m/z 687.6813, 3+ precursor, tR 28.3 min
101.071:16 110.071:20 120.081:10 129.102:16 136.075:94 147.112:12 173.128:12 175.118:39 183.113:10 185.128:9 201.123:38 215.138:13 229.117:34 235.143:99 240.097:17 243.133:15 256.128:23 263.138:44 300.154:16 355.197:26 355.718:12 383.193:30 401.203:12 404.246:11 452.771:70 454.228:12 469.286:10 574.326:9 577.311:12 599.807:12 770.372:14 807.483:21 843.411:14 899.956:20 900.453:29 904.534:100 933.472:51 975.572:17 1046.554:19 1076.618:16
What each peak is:
* 175.118 = y1 +R
* 574.326 = y5
* 933.472 = y9
* 1046.554 = y10 +I
* 843.411 = y16++
* 899.956 = y17++ +L
* 263.138 = b2 +YV
* 770.372 = y15-NH3++
* 235.143 = a2
* 173.128 = int(TV-CO)
* 183.113 = int(TV-H2O)
* 201.123 = int(TV)
* 215.138 = int(LE-CO)
* 243.133 = int(LE)
* 101.071 = imm Q
* 110.071 = imm H
* 136.075 = imm Y
* 900.453 = y17++ M+1
Possible peptides:
1) YVLEQASSHIGNSTQATVR | good, 90%
PTMs: none
Elemental formula: C87H141N27O31
Precursor error: -3.2 ppm
Explained intensity: 53%
Backbone bonds with an ion: 6 of 18
Protein match: Atlastin-3 (ATL3, Q6DD88)
Location: 509-527
Species: Homo sapiens
Measured neutral mass: 2060.022 Da
Residues whose order the peaks leave open: Y1-V2, E4-H9, G11-T14, Q15-V18

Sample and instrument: Sample: Homo sapiens. Experimental condition: run type: fraction series; strain: MHCC97H; material: cells; health: hepatocellular carcinoma; method: Q Exactive, data-dependent LC-MS/MS. Peptides were fragmented with HCD.